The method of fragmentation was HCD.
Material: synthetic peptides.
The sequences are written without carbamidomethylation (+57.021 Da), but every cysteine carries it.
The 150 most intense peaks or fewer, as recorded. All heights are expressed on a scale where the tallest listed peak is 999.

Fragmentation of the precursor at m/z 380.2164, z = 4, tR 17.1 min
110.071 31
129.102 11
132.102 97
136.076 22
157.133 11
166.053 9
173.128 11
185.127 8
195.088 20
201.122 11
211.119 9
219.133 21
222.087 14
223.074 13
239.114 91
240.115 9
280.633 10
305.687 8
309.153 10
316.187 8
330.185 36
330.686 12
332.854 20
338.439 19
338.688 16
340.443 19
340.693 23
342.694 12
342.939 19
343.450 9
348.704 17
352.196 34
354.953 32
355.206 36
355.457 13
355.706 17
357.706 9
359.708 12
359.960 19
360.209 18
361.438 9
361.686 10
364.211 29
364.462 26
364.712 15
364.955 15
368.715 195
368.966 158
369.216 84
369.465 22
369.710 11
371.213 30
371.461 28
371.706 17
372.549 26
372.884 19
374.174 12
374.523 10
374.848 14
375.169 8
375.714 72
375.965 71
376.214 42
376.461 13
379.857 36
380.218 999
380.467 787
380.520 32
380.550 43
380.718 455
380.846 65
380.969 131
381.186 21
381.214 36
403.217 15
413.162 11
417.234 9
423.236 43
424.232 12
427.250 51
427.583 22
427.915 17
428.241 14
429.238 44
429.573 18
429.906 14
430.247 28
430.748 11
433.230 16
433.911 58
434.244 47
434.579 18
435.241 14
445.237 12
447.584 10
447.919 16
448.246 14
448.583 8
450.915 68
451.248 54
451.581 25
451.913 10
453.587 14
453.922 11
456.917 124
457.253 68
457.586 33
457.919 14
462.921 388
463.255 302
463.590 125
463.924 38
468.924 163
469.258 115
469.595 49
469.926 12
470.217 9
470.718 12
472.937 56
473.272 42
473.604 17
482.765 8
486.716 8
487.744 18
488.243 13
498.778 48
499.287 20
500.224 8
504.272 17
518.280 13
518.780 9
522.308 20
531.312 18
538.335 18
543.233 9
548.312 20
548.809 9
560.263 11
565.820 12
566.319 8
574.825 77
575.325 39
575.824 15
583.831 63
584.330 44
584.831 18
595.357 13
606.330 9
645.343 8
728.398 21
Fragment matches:
110.071: imm H
132.102: y1
157.133: int IA-28
185.127: int IA
201.122: y2-18
211.119: a2
219.133: y2
239.114: b2
240.115: b2 M+1
330.185: b6(2+)
330.686: b6(2+) M+1
332.854: y9(3+)
352.196: b3
354.953: y13(4+)
355.206: y13(4+) M+1
355.457: y13(4+) M+2
355.706: y13(4+) M+3
372.549: b10(3+)
372.884: b10(3+) M+1
375.714: precursor-18(4+)
375.965: precursor-18(4+) M+1
376.214: precursor-18(4+) M+2
376.461: precursor-18(4+) M+3
380.218: precursor(4+)
380.467: precursor(4+) M+1
380.718: precursor(4+) M+2
380.969: precursor(4+) M+3
403.217: y4
423.236: b4
427.250: y12(3+)
427.583: y12(3+) M+1
427.915: y12(3+) M+2
430.247: y8(2+)
430.748: y8(2+) M+1
433.911: b12(3+)
434.244: b12(3+) M+1
434.579: b12(3+) M+2
462.921: b13(3+)
463.255: b13(3+) M+1
463.590: b13(3+) M+2
463.924: b13(3+) M+3
472.937: y13(3+)
473.272: y13(3+) M+1
473.604: y13(3+) M+2
498.778: y9(2+)
522.308: b5
531.312: y5
548.312: y10(2+)
548.809: y10(2+) M+1
574.825: y11-18(2+)
575.325: y11-18(2+) M+1
575.824: y11-18(2+) M+2
583.831: y11(2+)
584.330: y11(2+) M+1
584.831: y11(2+) M+2
Sequences that fit:
  THIAVHAKEKPSSL 99%
Modified residues: none
Molecular formula: C67H112N20O20
Monoisotopic mass: 1516.8362 Da
Share of listed intensity explained: 66%
Bonds covered: 10 of 13
Precursor neutral mass: 1516.836 Da
Order not fixed by the main ion series: A7-E9, P11-S12